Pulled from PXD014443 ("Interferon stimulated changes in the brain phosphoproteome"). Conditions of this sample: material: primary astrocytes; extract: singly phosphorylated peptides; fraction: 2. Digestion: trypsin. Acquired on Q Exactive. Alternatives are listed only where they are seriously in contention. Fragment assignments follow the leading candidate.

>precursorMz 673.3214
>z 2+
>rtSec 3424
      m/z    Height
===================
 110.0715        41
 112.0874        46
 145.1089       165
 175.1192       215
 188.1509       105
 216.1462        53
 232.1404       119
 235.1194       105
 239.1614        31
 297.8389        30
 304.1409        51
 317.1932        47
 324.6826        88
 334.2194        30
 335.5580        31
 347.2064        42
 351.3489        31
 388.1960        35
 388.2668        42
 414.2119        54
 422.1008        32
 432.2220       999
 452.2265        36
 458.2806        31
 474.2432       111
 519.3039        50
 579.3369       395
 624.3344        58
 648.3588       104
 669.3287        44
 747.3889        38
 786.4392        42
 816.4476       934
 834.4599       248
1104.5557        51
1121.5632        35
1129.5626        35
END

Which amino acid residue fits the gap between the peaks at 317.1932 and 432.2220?
Between the peaks lies a gap of 115.0288, matching aspartate (D), for which the residue mass is 115.0269.

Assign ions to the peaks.
y1 at 175.1192; y2 at 232.1404; y5 at 579.3369; b1 at 216.1462; b2 at 317.1932; b3 at 432.2220; y6-H3PO4 at 648.3588; y6-H3PO4 2+ at 324.6826; y8-H3PO4 at 816.4476; b3-H2O at 414.2119; b6-H3PO4 at 669.3287; b8-H3PO4 2+ at 452.2265; a1 at 188.1509; precursor-H3PO4 2+ at 624.3344; int PH at 235.1194; H immonium at 110.0715; R-NH3 immonium at 112.0874; whole tag at 145.1089

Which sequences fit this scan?
[iTRAQ4plex]-ATDPAS[Phospho]PHIGR
Confidence: confident, 99%

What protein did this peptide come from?
Supervillin (Svil, Q8K4L3), residues 45 to 55.

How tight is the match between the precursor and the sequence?
The error is -2.0 ppm, given a calculated m/z of 673.3227.